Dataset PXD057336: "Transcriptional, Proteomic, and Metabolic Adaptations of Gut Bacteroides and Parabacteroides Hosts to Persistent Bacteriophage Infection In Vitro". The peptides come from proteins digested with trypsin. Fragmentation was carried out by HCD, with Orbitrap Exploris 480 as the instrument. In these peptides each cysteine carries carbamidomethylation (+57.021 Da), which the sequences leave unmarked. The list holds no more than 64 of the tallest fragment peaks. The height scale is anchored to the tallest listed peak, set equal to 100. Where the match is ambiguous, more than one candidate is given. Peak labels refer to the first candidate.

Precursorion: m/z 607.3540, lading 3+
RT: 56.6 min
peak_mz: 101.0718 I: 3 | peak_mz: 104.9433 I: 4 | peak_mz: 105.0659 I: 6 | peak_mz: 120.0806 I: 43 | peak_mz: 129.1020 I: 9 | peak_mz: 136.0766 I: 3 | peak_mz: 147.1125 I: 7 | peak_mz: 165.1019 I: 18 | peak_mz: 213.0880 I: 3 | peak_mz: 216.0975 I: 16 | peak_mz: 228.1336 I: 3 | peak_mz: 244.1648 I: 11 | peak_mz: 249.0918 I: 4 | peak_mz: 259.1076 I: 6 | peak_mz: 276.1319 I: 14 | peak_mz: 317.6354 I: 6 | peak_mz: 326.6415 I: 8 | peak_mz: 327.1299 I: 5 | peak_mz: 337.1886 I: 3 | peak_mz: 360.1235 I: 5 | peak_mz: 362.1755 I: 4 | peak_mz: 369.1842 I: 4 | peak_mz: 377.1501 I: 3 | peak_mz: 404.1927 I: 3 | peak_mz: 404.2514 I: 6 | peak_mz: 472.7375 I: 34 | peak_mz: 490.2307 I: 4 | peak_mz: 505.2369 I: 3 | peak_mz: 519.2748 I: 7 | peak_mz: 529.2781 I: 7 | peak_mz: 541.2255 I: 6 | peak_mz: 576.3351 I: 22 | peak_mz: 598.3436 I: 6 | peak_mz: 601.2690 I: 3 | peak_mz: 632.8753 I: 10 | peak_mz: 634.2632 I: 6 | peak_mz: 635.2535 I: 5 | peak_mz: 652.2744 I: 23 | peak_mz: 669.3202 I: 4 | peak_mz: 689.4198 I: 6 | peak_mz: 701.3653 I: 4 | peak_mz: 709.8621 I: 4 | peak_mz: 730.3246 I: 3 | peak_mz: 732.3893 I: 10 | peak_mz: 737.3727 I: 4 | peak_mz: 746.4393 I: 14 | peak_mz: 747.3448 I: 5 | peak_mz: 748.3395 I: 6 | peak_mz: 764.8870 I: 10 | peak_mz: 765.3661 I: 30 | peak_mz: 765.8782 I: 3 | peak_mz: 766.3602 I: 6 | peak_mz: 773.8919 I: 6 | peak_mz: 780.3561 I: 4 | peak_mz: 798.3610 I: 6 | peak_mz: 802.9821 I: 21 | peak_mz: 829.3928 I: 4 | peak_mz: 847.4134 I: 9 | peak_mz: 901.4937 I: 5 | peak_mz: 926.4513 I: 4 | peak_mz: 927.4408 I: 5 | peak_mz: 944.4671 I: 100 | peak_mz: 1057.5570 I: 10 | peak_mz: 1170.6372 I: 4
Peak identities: 101.07 immonium Q, 216.10 b(2)+, 576.34 y(10)++, 632.88 y(11)++, 689.42 y(12)++, 746.44 y(13)++, 802.98 y(14)++
Ranked matches:
  SQLNLLPQGKPEALRR | 90%
PTMs: none
Molecular formula: C79H138N26O23
Calculated mass: 1819.0428 Da
Precursor error: -1.5 ppm
Explained intensity: 15%
Bond coverage: 5 of 15
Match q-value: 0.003